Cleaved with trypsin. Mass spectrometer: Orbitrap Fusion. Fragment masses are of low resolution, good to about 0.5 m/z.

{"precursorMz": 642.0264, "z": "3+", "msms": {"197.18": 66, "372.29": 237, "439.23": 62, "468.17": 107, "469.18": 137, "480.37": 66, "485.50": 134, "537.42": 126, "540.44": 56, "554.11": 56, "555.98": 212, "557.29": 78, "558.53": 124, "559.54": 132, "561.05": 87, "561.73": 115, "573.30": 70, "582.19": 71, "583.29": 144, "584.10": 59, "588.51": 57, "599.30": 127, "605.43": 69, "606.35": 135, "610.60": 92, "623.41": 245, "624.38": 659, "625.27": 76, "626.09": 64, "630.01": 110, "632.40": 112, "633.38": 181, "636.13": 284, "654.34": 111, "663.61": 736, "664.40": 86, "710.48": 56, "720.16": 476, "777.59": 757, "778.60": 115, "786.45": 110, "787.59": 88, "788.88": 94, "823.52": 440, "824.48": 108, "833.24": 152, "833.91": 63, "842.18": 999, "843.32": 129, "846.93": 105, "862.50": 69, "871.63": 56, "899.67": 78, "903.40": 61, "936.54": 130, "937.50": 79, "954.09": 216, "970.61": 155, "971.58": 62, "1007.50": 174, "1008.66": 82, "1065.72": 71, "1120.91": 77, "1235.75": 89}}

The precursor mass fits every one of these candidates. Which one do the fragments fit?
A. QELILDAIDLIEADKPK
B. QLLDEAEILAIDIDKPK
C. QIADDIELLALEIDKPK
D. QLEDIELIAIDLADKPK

The peptide is QLEDIELIAIDLADKPK (D). How many b and y ions match? 6 for A, 5 for B, 2 for C and 12 for D.

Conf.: firm, 99%
Matched peaks: 372.29 (y3), 468.17 (b4-H2O), 480.37 (y13 3+), 540.44 (y5-H2O), 599.30 (b5), 636.13 (precursor-H2O 3+), 654.34 (y6-NH3 or y12-H2O 2+), 663.61 (y12 2+), 720.16 (y13 2+), 777.59 (y14 2+), 786.45 (y7), 823.52 (b7-H2O), 824.48 (b7-H2O isotope), 842.18 (y15 2+), 899.67 (y8), 936.54 (b8-H2O), 970.61 (y9), 971.58 (y9 isotope), 1065.72 (y10-H2O)